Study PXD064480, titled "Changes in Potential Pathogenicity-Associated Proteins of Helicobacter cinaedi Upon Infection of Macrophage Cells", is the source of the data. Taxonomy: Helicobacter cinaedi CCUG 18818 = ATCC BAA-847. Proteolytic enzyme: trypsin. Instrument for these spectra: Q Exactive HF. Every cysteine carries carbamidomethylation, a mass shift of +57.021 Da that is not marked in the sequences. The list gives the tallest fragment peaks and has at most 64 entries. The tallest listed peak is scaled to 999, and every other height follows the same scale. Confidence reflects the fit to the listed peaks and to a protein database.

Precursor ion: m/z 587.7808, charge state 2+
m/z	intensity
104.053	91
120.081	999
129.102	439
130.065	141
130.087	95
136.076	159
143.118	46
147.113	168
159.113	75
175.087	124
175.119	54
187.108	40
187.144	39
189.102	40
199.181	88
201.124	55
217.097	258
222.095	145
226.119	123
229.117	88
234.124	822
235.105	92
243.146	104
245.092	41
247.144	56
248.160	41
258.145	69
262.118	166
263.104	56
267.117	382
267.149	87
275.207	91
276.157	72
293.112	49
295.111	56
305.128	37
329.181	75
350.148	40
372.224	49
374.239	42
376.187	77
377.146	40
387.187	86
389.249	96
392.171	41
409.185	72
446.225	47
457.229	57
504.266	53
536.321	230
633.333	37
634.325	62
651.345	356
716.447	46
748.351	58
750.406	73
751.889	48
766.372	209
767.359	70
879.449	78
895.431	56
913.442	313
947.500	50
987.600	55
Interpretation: NFFDN[Deamidated]FNKK - 99%
Mods: deamidation on N5
Calculated mass: 1173.5455 Da
Precursor mass error: +1.3 ppm
Explained intensity: 56%
Bonds covered: 7 of 8
Source protein: YceI-like domain protein (HCBAA847_2166, A0AAI8MQV1)
Species: Helicobacter cinaedi
Order taken from the database: N1-F2
Ions assigned:
104.053	91	unknown
120.081	999	imm. F
129.102	439	y1-H2O
130.065	141	unknown
130.087	95	y1-NH3
136.076	159	unknown
143.118	46	unknown
147.113	168	y1
159.113	75	unknown
175.087	124	unknown
175.119	54	unknown
187.108	40	unknown
187.144	39	unknown
189.102	40	unknown
199.181	88	unknown
201.124	55	unknown
217.097	258	unknown
222.095	145	unknown
226.119	123	unknown
229.117	88	unknown
234.124	822	a2
235.105	92	unknown
243.146	104	internal-NK
245.092	41	b2-NH3
247.144	56	unknown
248.160	41	unknown
258.145	69	unknown
262.118	166	b2
263.104	56	internal-FD
267.117	382	unknown
267.149	87	unknown
275.207	91	y2
276.157	72	unknown
293.112	49	unknown
295.111	56	unknown
305.128	37	unknown
329.181	75	unknown
350.148	40	unknown
372.224	49	y3-NH3
374.239	42	unknown
376.187	77	unknown
377.146	40	internal-N[Deamidated]FN
387.187	86	unknown
389.249	96	y3
392.171	41	unknown
409.185	72	b3
446.225	47	unknown
457.229	57	y7++
504.266	53	unknown
536.321	230	y4
633.333	37	unknown
634.325	62	y5-NH3
651.345	356	y5
716.447	46	unknown
748.351	58	unknown
750.406	73	unknown
751.889	48	unknown
766.372	209	y6
767.359	70	unknown
879.449	78	unknown
895.431	56	y7-H2O
913.442	313	y7
947.500	50	unknown
987.600	55	unknown